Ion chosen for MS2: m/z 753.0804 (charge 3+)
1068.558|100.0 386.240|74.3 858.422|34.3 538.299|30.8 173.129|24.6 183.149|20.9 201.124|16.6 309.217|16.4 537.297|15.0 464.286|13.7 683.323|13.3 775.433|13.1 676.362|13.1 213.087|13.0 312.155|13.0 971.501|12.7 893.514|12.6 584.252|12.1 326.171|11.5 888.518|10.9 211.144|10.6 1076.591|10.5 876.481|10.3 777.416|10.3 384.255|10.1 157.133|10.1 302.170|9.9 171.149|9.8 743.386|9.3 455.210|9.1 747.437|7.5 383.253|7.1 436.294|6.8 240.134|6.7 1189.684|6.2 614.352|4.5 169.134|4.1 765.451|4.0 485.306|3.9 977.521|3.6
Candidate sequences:
1. SITPVGPLPDVLPLDEEVPAAK 99%
Modifications: none; Elemental formula: C103H169N23O33; Calculated monoisotopic mass: 2256.2253 Da; Mass error: -2.6 ppm; Bond coverage: 12 of 21; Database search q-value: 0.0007; Source protein: GST C-terminal domain-containing protein (BJF96_g2439, A0A2J8DIH4); Location: 322-343; Organism: Verticillium dahliae; Precursor neutral mass: 2256.219 Da; Specificity: one end was not made by the enzyme; Residues the ladder does not order: S1-I2, P4-L8, P9-D10, P19-K22
Annotation: 173.129 is a_2, 183.149 is internal-PL-CO, 201.124 is b_2, 211.144 is internal-PL, 213.087 is internal-PD, 240.134 is internal-PAA, 302.170 is b_3, 312.155 is internal-PDV, 326.171 is internal-LPD, 386.240 is y_4, 455.210 is internal-PLDE, 464.286 is internal-PVGPL, 485.306 is y_5, 537.297 is b_6-H2O, 614.352 is y_6, 683.323 is internal-PLDEEV, 743.386 is y_7, 747.437 is b_8-H2O, 765.451 is b_8, 858.422 is y_8, 971.501 is y_9, 977.521 is b_10, 1068.558 is y_10, 1076.591 is b_11, 1189.684 is b_12

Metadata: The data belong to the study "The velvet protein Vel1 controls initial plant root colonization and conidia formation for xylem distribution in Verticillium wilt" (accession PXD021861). The specimen is from Verticillium dahliae JR2. Conditions of this sample: strain: JR2; material: mycelium; medium: potato dextrose medium; time: 72 h growth; extract: GFP-Trap affinity pull-down. For digestion, trypsin was used. The data come from Q Exactive HF. Processing: isotope clusters collapsed and converted to charge 1; other peaks left as measured.